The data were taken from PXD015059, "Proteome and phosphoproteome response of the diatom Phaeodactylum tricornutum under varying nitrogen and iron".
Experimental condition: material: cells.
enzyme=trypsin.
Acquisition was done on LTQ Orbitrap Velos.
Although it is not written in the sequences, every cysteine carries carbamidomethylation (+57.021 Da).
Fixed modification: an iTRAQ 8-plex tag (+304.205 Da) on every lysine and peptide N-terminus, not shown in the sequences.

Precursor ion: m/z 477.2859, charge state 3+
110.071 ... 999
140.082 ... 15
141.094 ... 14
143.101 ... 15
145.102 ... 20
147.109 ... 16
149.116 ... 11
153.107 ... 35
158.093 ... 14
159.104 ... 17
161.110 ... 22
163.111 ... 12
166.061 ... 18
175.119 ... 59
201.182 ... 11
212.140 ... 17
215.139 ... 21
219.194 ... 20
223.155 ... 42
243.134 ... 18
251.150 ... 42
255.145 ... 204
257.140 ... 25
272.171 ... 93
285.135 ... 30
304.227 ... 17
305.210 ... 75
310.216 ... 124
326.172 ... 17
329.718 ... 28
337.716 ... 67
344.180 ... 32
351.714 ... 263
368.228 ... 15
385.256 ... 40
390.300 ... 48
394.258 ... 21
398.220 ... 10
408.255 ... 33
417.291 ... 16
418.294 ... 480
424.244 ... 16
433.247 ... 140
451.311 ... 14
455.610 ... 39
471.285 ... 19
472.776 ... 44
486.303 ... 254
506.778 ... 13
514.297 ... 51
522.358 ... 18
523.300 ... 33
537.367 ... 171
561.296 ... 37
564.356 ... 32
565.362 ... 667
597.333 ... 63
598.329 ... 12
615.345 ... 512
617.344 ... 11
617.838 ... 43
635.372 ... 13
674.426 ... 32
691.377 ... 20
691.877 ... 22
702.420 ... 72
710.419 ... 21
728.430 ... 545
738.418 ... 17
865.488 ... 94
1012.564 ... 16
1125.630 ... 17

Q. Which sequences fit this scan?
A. LFHLETLPR
ID confidence: firm
Other candidates: none in contention

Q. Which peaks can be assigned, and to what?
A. 110.07 [immonium H], 565.36 [b2], 728.43 [y6], 615.35 [y5], 418.29 [b1], 351.71 [b3++], 486.30 [y4], 255.15 [y2-NH3], 537.37 [a2], 433.25 [y7++], 865.49 [y7], 272.17 [y2], 305.21 [tag ion], 702.42 [b3], 597.33 [y5-H2O], 175.12 [y1], 514.30 [b6-H2O++], 390.30 [a1], 472.78 [b5++], 251.15 [internal-HL], 223.16 [internal-HL-CO], 385.26 [y3], 408.26 [b4++], 523.30 [b6++], 674.43 [a3], 344.18 [internal-LET], 285.14 [internal-FH], 257.14 [internal-FH-CO], 215.14 [internal-TL], 710.42 [y6-H2O], 471.29 [prec-H2O+++], 243.13 [internal-LE], 326.17 [internal-LET-H2O], 1012.56 [y8], 424.24 [y7-H2O++], 368.23 [y3-NH3], 158.09 [y1-NH3], 506.78 [y8++], 598.33 [y5-NH3], 398.22 [internal-FHL]

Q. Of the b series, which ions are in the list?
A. b1, b2, b3, b4, b5 and b6.

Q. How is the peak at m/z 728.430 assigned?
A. The peak at m/z 728.430 comes from y6, that is, the last 6 residues (LETLPR), charge 1+.

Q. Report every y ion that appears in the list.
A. y1, y2, y3, y4, y5, y6, y7 and y8.

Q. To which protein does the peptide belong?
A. Uncharacterized protein (PTTT1_LOCUS28355, A0A8J9X3H0), residues 303 to 311.